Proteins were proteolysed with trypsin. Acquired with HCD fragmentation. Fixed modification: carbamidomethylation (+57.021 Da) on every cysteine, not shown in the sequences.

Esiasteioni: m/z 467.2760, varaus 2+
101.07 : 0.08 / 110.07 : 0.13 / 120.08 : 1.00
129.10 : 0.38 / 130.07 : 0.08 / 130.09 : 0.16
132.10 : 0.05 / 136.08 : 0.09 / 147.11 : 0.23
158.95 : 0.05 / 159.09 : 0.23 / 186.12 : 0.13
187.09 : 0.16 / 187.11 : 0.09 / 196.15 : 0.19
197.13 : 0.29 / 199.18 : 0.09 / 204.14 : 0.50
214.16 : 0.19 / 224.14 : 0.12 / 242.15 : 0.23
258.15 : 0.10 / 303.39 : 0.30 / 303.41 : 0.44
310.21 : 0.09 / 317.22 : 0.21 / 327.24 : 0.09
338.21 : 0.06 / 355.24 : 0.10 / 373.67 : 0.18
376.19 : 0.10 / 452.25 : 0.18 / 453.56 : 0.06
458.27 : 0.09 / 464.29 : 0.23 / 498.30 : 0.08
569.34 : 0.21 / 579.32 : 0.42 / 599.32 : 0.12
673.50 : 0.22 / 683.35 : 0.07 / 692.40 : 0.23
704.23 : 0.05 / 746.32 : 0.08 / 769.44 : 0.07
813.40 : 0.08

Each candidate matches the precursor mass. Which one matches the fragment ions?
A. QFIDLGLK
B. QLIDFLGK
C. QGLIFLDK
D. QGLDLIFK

QLIDFLGK (B).

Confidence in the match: near certain
What each peak is:
101.07,a1
120.08,imm(F)
129.10,y1-H2O
130.09,y1-NH3
147.11,y1
186.12,y2-H2O
187.11,y2-NH3
204.14,y2
214.16,a2
224.14,b2-H2O
242.15,b2
317.22,y3
327.24,a3
338.21,b3-NH3
355.24,b3
376.19,internal IDF
452.25,b4-H2O
458.27,prec-H2O++
464.29,y4
579.32,y5
599.32,b5-H2O
692.40,y6